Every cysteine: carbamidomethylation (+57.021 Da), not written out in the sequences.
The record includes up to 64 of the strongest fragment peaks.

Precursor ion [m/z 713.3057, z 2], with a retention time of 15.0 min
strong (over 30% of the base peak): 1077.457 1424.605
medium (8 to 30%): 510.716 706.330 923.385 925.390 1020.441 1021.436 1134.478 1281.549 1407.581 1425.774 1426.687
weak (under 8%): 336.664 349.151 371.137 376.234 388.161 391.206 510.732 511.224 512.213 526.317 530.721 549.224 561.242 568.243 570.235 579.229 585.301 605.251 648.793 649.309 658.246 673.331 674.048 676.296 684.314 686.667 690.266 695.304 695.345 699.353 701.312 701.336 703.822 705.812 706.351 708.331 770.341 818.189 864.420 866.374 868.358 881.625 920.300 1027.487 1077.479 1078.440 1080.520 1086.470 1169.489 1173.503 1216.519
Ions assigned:
1077.457 → y10
706.330 → y6
1134.478 → y11
923.385 → y8
1281.549 → y12
1020.441 → y9
649.309 → y5
349.151 → b4
388.161 → b5-H2O
530.721 → y10-NH3 2+
Hits:
1) GSFGGPGCGCNSIR | 99%
PTMs: only the fixed ones
Molecular formula: C56H88N20O20S2
Theoretical neutral mass: 1424.5925 Da
Precursor error: +3.0 ppm
Intensity explained: 26%
Bonds covered: 7 of 13
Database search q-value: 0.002
Protein match: Keratin-associated protein 19-3 (Krtap19-3, Q925H6)
Precursor neutral mass: 1424.597 Da
Stretches of unproven order: G1-S2, G7-C8, C10-R14

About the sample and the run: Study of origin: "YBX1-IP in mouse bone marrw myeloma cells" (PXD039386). Sample origin: Mus musculus. Recorded for this sample: material: bone marrow myeloma cells; treatment: immunoprecipitation with anti-YBX1 antibody; extract: YBX1 immunoprecipitate, in-gel trypsin digest. Proteins were digested with trypsin. Mass spectrometer: Q Exactive HF. Fragmentation method: CID.